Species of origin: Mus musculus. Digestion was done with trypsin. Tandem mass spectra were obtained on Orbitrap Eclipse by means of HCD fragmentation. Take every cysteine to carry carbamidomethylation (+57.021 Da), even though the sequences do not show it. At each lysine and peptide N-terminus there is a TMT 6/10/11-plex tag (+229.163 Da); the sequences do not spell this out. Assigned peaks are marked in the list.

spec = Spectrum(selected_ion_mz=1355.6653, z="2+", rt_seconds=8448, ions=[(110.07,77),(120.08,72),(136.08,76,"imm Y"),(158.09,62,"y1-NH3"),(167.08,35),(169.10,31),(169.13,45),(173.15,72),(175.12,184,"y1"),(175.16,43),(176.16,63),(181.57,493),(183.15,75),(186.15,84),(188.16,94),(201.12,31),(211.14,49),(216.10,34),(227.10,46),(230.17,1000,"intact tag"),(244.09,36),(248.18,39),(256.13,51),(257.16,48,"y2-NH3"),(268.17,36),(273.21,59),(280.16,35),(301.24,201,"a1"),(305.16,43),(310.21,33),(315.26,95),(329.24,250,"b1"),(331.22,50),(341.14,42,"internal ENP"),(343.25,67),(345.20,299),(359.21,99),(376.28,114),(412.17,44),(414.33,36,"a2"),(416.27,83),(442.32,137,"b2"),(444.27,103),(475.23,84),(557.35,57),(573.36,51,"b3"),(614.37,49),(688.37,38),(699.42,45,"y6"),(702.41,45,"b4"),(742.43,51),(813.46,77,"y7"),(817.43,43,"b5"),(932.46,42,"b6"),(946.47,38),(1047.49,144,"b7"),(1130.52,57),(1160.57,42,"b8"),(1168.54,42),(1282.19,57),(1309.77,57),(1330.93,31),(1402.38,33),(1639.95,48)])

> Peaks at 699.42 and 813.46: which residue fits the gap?
Gap: 114.04 | Match: asparagine (N) | Residue mass: 114.04

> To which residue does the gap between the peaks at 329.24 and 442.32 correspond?
With a residue mass of 113.08, leucine or isoleucine (L/I) matches the gap of 113.08.

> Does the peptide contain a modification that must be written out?
Modifications to report: none.

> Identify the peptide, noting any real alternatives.
1. VLMEDDDLYSCVVENPISQVR, probability 99%

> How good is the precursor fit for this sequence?
m/z calculated: 1355.6669. Resulting error: -1.2 ppm.

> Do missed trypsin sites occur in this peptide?
No missed sites.

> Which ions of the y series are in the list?
y1, y6 and y7.